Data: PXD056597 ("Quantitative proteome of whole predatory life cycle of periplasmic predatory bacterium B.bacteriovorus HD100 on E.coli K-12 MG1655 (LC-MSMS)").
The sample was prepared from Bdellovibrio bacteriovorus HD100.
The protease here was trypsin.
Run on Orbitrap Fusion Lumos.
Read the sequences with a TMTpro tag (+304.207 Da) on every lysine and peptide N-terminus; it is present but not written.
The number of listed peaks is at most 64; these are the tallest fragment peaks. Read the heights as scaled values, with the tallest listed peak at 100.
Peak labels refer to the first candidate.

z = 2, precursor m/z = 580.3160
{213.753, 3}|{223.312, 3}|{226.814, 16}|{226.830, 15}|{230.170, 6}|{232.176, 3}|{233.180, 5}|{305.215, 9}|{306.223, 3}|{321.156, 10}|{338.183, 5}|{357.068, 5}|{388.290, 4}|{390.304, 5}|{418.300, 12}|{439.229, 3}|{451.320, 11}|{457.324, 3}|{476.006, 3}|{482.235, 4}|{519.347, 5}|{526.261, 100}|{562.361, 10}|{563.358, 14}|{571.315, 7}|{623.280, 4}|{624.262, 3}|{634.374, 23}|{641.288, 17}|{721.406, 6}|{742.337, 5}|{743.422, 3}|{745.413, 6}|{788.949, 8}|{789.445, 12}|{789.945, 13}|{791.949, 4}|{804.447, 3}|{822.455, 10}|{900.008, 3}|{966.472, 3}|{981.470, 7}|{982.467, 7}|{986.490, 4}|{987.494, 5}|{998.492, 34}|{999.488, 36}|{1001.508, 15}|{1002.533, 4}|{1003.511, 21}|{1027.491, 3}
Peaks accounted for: 338.183 = y(2) +YR, 439.229 = y(3) +T, 526.261 = y(4) +S, 634.374 = b(3) +ESL, 721.406 = b(4) +S, 822.455 = b(5) +T, 321.156 = y(2)-NH3, 804.447 = b(5)-H2O, 571.315 = precursor-H2O^2, 305.215 = intact tag
Plausible peptides:
1. ESLSTYR 0.75
Observed mass: 1158.617 Da